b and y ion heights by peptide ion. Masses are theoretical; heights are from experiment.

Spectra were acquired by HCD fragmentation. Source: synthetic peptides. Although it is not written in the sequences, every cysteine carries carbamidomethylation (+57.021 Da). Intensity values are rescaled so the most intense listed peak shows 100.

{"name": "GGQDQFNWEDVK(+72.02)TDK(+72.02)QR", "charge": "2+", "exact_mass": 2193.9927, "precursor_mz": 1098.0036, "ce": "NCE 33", "mzs": [175.119, 243.109, 358.136, 486.194, 503.294, 618.321, 719.368, 919.484, 933.385, 1018.553, 1133.580, 1262.622, 1448.702, 1562.745, 1709.813], "intensities": [45, 15, 23, 12, 55, 30, 71, 67, 17, 48, 100, 86, 61, 40, 30], "annotation": ["y1", "b3", "b4", "b5", "y3", "y4", "y5", "y6", "b8", "y7", "y8", "y9", "y10", "y11", "y12"]}

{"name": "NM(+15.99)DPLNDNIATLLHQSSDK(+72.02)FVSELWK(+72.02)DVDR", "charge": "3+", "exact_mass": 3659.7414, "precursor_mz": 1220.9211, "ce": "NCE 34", "mzs": [175.119, 262.086, 377.113, 389.214, 504.241, 704.357, 890.437, 1132.563, 1219.595, 1318.664], "intensities": [100, 75, 34, 23, 26, 24, 32, 34, 71, 53], "annotation": ["y1", "b2", "b3", "y3", "y4", "y5", "y6", "y8", "y9", "y10"]}

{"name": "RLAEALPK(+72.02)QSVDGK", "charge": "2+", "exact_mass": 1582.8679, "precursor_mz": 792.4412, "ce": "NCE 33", "mzs": [147.113, 204.134, 319.161, 341.230, 418.230, 470.272, 476.285, 505.262, 540.314, 541.309, 583.830, 633.320, 654.393, 751.446, 833.436, 930.489, 951.562, 1043.573, 1079.621, 1114.610, 1166.653, 1243.653, 1265.721, 1380.748, 1427.774, 1437.770], "intensities": [14, 53, 38, 2, 8, 10, 3, 21, 2, 15, 4, 11, 100, 4, 3, 35, 28, 5, 22, 3, 16, 2, 17, 49, 1, 9], "annotation": ["y1", "y2", "y3", "b3", "y4", "b4", "b8++", "y5", "b9++", "b5", "b10++", "y6", "b6", "b7", "y7", "y8", "b8", "y9", "b9", "y10", "b10", "y11", "b11", "b12", "y13", "b13"]}

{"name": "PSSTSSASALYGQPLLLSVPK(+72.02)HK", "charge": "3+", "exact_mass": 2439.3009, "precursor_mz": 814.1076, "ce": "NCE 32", "mzs": [147.113, 185.092, 284.172, 291.174, 373.172, 440.766, 553.850, 581.341, 602.377, 618.273, 680.409, 705.305, 767.441, 776.342, 880.525, 889.426, 993.609, 1052.490, 1106.693, 1109.511, 1128.615, 1203.746, 1388.826], "intensities": [28, 17, 18, 2, 9, 6, 1, 100, 7, 8, 8, 3, 62, 25, 49, 11, 18, 4, 17, 2, 2, 40, 11], "annotation": ["y1", "b2", "y2", "y4++", "b4", "y7++", "y9++", "y4", "y10++", "b7", "y5", "b8", "y6", "b9", "y7", "b10", "y8", "b11", "y9", "b12", "y21++", "y10", "y12"]}

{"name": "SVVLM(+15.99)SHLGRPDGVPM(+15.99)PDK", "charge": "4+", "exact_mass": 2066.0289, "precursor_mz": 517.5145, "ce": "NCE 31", "mzs": [147.113, 180.100, 187.108, 286.176, 359.193, 385.697, 442.239, 486.229, 546.296, 556.933, 592.790, 594.627, 603.281, 627.650, 633.328, 649.332, 660.673, 702.349, 717.862, 759.371, 761.378, 781.411, 834.895, 891.437], "intensities": [100, 10, 57, 4, 27, 1, 1, 1, 3, 26, 15, 52, 31, 54, 4, 7, 4, 14, 12, 4, 23, 2, 16, 6], "annotation": ["y1", "y3++", "b2", "b3", "y3", "b7++", "b8++", "y9++", "b5", "y15+++", "y11++", "y16+++", "y5", "y17+++", "b6", "y12++", "y18+++", "y6", "y13++", "y7", "y14++", "b15++", "y15++", "y16++"]}